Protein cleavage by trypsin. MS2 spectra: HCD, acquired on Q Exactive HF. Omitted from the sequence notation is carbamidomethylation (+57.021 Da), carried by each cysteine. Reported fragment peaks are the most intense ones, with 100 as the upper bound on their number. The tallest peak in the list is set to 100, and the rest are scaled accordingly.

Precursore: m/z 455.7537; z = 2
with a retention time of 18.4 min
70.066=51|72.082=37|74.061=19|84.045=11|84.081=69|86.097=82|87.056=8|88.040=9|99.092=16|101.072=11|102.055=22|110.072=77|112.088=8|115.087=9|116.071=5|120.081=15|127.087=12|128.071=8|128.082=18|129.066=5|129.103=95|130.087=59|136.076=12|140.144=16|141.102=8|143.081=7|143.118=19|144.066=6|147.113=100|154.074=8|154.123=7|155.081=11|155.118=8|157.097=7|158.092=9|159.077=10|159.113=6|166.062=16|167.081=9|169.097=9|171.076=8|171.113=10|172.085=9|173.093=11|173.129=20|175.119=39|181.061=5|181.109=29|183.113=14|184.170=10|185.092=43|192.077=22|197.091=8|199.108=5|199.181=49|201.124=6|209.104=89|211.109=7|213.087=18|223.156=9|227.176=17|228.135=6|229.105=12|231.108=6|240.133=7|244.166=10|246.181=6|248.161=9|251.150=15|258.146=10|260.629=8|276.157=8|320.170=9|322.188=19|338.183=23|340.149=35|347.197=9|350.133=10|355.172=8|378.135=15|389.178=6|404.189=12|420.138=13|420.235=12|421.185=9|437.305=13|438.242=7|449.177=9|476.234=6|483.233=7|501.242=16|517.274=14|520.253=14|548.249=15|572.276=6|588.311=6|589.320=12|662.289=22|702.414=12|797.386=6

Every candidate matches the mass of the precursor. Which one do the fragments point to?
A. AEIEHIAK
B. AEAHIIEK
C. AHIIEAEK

C (AHIIEAEK). The b and y ions that match come to 2 for A, 3 for B and 9 for C.

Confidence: 99%
Labelled peaks: 84.05 (imm. E-18) | 84.08 (imm. K-17) | 86.10 (imm. L/I) | 102.06 (imm. E) | 110.07 (imm. H) | 129.10 (y1-18) | 130.09 (y1-17) | 147.11 (y1) | 181.11 (a2) | 209.10 (b2) | 258.15 (y2-18) | 276.16 (y2) | 322.19 (b3) | 347.20 (y3) | 420.24 (y7^2) | 476.23 (y4) | 589.32 (y5) | 702.41 (y6)